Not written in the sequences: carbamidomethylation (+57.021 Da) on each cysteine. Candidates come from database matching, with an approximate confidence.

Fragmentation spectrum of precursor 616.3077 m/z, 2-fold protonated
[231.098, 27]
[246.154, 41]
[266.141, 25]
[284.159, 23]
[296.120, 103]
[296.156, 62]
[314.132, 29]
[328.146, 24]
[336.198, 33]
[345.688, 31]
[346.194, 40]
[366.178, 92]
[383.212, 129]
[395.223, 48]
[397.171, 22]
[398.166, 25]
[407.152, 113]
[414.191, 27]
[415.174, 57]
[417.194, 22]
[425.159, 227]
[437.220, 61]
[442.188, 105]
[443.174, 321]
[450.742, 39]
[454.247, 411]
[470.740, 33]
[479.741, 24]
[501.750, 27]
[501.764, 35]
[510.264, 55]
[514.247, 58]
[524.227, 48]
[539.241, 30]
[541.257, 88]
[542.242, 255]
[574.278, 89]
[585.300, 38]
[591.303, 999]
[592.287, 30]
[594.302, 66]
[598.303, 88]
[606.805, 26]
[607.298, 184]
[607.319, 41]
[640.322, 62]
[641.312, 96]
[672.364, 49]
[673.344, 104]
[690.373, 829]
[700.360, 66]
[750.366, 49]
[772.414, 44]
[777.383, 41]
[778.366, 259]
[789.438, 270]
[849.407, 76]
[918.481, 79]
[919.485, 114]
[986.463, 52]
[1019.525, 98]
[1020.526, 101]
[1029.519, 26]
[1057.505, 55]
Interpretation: QGQDLVKGCAR - strong, 95%
Monoisotopic mass: 1230.6139 Da
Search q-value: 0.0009
Precursor neutral mass: 1230.601 Da
Specificity: one end was not made by the enzyme
What each peak is:
ion	m/z
y2	246.154
y5^2+	296.156
y6^2+	345.688
y8-H2O^2+	450.742
y5-NH3	574.278
y5	591.303
prec-H2O^2+	607.319
y6-NH3	673.344
y6	690.373
y8	918.481
b9	986.463
y9-NH3	1029.519
b10	1057.505

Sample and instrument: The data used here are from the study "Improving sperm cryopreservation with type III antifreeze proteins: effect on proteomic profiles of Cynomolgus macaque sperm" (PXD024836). Sample details: organism: Macaca fascicularis; material: sperm. Digestion protease: trypsin. For these measurements the instrument was timsTOF Pro.